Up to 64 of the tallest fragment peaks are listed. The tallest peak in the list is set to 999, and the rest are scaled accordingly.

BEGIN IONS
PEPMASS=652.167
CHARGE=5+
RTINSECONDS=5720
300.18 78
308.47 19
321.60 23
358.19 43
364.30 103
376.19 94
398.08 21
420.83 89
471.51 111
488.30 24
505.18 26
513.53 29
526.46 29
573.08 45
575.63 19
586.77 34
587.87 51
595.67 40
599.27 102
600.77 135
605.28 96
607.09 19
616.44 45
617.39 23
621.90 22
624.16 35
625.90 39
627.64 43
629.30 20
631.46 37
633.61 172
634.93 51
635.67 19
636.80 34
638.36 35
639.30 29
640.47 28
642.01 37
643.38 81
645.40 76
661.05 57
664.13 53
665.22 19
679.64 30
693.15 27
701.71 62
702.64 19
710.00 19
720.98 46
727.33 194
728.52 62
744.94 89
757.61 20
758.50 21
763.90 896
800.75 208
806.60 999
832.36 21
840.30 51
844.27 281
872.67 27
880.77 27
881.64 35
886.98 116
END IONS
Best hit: [TMT6plex]-QIQQLQGELQHLREEISLLEHEK[TMT6plex], probability 99%
Modifications: a TMT 6/10/11-plex tag on the N-terminus and a TMT 6/10/11-plex tag on K23 | Monoisotopic mass: 3255.7981 Da | Explained intensity: 56% | Source protein: Coiled-coil domain-containing protein 136 (Ccdc136, Q3TVA9) | Protein's organism: Mus musculus | Observed mass: 3255.799 Da
Assignments: 806.60 (y11++), 763.90 (y17+++), 844.27 (y19+++), 727.33 (b4), 886.98 (y20+++), 364.30 (b4++), 599.27 (b3), 376.19 (y1), 744.94 (y16+++), 420.83 (b5++), 728.52 (b4 M+1), 505.18 (y2)

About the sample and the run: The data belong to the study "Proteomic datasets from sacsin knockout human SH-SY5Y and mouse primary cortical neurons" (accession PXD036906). Organism: Mus musculus. Protease used: trypsin. Fragmentation technique: CID. Expect fragment mass errors of up to 0.5 m/z.